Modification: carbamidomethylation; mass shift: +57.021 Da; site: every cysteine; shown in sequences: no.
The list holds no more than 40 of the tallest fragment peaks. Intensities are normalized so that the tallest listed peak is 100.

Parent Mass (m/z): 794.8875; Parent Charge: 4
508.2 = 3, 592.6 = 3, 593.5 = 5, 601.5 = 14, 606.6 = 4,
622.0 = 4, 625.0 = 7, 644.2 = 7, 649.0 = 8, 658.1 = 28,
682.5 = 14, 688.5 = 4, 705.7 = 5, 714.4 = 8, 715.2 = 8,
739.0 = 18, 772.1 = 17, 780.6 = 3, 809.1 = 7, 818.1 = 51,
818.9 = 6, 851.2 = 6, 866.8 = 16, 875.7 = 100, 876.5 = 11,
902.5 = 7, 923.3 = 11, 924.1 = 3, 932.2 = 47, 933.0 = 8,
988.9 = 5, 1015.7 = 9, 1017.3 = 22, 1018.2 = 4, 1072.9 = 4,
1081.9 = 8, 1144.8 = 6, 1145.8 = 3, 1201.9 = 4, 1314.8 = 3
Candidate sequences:
1. STEDREALLEGLLDGTIDCIATDHAPHAR, 0.90
Modified residues: only the fixed ones | Monoisotopic mass: 3175.5204 Da | Share of listed intensity explained: 85% | Cleavages seen: 11 of 28 | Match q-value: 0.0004 | From protein: Dihydroorotase (pyrC, P65905) | Measured neutral mass: 3175.521 Da | Stretches of unproven order: S1-L8, G15-T16, C19-D23, H24-R29
Peak annotations: 601.5 [b11++]; 625.0 [y11++]; 649.0 [b12-H2O++]; 658.1 [b12++]; 682.5 [y12++]; 688.5 [y6+]; 714.4 [b13++]; 739.0 [y13++]; 772.1 [b14++]; 780.6 [y14-H2O++]; 809.1 [y15-H2O++]; 818.1 [y15++]; 851.2 [b16++]; 866.8 [y16-H2O++]; 875.7 [y16++]; 902.5 [b8+]; 923.3 [y17-H2O++]; 932.2 [y17++]; 988.9 [y18++]; 1015.7 [b9+]; 1017.3 [y19++]; 1081.9 [y20++]; 1144.8 [b10+]; 1145.8 [b10+ iso1]; 1201.9 [b11+]; 1314.8 [b12+]

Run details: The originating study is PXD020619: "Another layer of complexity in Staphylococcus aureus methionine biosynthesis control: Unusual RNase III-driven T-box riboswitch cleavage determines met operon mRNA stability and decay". This sample is of Staphylococcus aureus subsp. aureus str. Newman origin. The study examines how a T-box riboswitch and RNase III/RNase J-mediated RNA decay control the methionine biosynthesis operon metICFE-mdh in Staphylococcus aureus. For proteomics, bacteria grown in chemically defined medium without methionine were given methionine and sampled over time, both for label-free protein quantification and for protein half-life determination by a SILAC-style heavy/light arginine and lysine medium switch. Sample details: strain: Newman; material: cells; medium: chemically defined medium without methionine; treatment: methionine addition after methionine deprivation; dose: 10 mM methionine. The peptides result from digestion with trypsin. Low-resolution MS/MS; allow 0.5 m/z on fragment masses.